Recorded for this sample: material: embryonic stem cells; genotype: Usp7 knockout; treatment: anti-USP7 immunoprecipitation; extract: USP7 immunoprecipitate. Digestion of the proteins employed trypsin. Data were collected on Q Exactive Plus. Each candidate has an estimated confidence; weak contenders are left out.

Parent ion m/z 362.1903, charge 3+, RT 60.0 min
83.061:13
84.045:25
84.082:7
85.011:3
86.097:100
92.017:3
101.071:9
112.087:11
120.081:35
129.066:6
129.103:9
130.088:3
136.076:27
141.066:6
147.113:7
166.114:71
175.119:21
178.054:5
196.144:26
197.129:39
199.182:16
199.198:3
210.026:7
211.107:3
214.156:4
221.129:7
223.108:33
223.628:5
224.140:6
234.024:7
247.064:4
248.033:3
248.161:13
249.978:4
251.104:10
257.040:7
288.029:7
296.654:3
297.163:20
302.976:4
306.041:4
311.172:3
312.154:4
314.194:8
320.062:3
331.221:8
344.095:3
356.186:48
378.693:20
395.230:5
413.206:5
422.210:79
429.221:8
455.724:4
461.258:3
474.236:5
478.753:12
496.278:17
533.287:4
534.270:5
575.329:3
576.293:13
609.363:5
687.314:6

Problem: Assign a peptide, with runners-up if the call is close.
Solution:
* QLSYFDRR (secure)

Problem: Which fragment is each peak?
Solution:
L/I immonium: 86.097
y6 2+: 422.210
y2 2+: 166.114
precursor-H2O 3+: 356.186
F immonium: 120.081
int SY-CO: 223.108
Y immonium: 136.076
Q-NH3 immonium: 84.045
y1: 175.119
y5 2+: 378.693
y4 2+: 297.163
y4-NH3: 576.293
y7 2+: 478.753
R-NH3 immonium: 112.087
int SY: 251.104
a1: 101.071
y2: 331.221
y3-NH3: 429.221
y2-NH3: 314.194
b2-H2O: 224.140
y3 2+: 223.628
y6-H2O 2+: 413.206
b4-H2O: 474.236
a2: 214.156
b7 2+: 455.724
b3-NH3: 312.154
b3-H2O: 311.172

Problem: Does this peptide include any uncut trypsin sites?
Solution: 1 found, after R7.

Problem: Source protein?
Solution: Tight junction protein 1 (Tjp1, P39447), residues 1357 to 1364.

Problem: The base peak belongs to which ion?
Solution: m/z 86.097 represents L/I immonium, namely the immonium ion of leucine or isoleucine.